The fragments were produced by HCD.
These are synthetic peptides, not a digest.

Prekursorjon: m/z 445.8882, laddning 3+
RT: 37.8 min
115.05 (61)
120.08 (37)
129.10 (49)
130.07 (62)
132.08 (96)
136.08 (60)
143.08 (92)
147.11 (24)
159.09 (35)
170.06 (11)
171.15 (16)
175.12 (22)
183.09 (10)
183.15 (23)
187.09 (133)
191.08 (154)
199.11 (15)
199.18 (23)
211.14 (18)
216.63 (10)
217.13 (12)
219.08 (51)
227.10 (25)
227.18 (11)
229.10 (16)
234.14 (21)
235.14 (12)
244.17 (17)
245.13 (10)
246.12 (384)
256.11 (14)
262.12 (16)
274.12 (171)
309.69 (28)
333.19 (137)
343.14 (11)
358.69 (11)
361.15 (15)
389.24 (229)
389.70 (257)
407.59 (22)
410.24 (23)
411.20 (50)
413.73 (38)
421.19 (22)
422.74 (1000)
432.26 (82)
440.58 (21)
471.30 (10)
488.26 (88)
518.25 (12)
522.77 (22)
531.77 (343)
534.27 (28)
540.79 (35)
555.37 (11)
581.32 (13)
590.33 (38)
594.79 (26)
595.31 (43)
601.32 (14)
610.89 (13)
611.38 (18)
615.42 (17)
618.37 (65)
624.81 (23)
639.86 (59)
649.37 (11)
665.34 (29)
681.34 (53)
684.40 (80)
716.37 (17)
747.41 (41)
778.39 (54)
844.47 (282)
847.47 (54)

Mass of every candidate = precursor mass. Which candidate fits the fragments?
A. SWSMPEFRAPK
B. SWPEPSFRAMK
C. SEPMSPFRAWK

Pick A, SWSMPEFRAPK. Counting the matched b and y ions gives 13 for A, 4 for B and 3 for C.

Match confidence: 0.99
Interpreted peaks:
  120.08 imm. F
  129.10 y1-H2O+
  147.11 y1+
  159.09 imm. W
  191.08 SM-CO internal
  199.11 PE-CO internal
  219.08 SM internal
  227.10 PE internal
  244.17 y2+
  246.12 a2+
  256.11 b2-H2O+
  274.12 b2+
  309.69 y5++
  343.14 b3-H2O+
  361.15 b3+
  413.73 y7-H2O++
  422.74 y7++
  471.30 y4+
  488.26 y8++
  522.77 y9-H2O++
  531.77 y9++
  618.37 y5+
  624.81 y10++
  747.41 y6+
  844.47 y7+